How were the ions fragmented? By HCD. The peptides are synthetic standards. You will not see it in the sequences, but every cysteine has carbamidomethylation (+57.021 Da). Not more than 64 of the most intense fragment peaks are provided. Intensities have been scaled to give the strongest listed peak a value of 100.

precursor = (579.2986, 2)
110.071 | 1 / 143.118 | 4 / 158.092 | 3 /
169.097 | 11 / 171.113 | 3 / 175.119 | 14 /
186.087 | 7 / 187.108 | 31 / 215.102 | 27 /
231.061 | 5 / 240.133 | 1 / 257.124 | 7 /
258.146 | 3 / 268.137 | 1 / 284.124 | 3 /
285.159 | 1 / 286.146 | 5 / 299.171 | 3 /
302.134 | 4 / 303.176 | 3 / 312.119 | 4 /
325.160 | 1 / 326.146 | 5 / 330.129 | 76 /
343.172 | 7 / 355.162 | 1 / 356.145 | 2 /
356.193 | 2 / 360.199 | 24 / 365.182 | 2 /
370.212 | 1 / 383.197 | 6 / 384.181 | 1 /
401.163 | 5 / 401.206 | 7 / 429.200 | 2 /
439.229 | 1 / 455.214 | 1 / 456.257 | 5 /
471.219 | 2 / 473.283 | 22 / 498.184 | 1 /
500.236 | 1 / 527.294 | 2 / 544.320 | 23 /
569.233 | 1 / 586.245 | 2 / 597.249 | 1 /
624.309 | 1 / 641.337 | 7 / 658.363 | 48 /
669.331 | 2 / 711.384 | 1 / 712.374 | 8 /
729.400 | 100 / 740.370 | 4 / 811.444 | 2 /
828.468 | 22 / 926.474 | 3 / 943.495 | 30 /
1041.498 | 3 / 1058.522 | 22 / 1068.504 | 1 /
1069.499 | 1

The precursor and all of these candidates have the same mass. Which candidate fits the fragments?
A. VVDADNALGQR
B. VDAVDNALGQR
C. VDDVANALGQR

Answer: C (VDDVANALGQR).

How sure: 0.99
Fragment annotation: {"175.119": "y1", "303.176": "y2", "360.199": "y3", "473.283": "y4", "544.320": "y5", "658.363": "y6", "729.400": "y7", "828.468": "y8", "943.495": "y9", "1058.522": "y10", "215.102": "b2", "330.129": "b3", "429.200": "b4", "500.236": "b5", "158.092": "y1-NH3", "343.172": "y3-NH3", "456.257": "y4-NH3", "527.294": "y5-NH3", "641.337": "y6-NH3", "712.374": "y7-NH3", "811.444": "y8-NH3", "926.474": "y9-NH3", "1041.498": "y10-NH3", "312.119": "b3-H2O", "597.249": "b6-NH3", "187.108": "a2", "302.134": "a3", "401.206": "a4", "143.118": "VA-CO internal", "171.113": "VA internal", "186.087": "AN internal", "231.061": "DD internal", "257.124": "ANA internal", "299.171": "NAL internal", "356.193": "VANA internal", "401.163": "DDVA internal"}